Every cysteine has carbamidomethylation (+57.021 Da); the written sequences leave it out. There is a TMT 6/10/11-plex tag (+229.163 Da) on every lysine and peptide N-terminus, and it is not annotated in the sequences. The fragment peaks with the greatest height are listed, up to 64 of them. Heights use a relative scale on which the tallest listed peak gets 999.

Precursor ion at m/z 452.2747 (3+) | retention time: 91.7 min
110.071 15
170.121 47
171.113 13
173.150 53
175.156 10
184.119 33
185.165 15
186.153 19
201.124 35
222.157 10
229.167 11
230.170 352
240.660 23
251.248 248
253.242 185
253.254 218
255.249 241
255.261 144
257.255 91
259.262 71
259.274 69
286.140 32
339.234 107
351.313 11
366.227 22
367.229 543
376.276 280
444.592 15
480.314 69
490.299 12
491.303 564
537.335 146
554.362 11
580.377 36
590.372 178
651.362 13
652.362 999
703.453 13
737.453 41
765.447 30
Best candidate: HLGDLVDK
How sure: near certain, 99%
Modifications: only the fixed ones
Molecular formula: C55[13C]8H105N13[15N]2O17
Mass error: +0.1 ppm
Share of listed intensity explained: 68%
Backbone bonds with an ion: 7 of 7
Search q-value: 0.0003
Protein: VWFD domain-containing protein (MGAL_10B075027, A0A8B6DL53)
Taxon: Mytilus galloprovincialis
Measured neutral mass: 1353.802 Da
Order taken from the database: none
Peak labels: 110.071 -> immonium H | 171.113 -> internal-LG | 184.119 -> b1^2 | 230.170 -> tag ion | 240.660 -> b2^2 | 286.140 -> internal-LGD | 339.234 -> a1 | 367.229 -> b1 | 376.276 -> y1 | 480.314 -> b2 | 491.303 -> y2 | 537.335 -> b3 | 590.372 -> y3 | 652.362 -> b4 | 703.453 -> y4 | 737.453 -> a5 | 765.447 -> b5

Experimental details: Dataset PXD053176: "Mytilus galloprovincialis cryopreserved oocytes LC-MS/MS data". Taxon: Mytilus galloprovincialis. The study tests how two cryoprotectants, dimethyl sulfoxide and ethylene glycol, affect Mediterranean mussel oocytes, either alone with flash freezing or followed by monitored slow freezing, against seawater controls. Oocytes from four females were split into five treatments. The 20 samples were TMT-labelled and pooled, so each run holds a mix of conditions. Conditions of this sample: material: oocytes; multiplexed conditions: seawater control, DMSO 1.5 M, ethylene glycol 1.5 M, each cryoprotectant with flash freezing or monitored slow freezing; fraction: 4. Digestion enzyme: trypsin. The instrument used was LTQ Orbitrap Elite.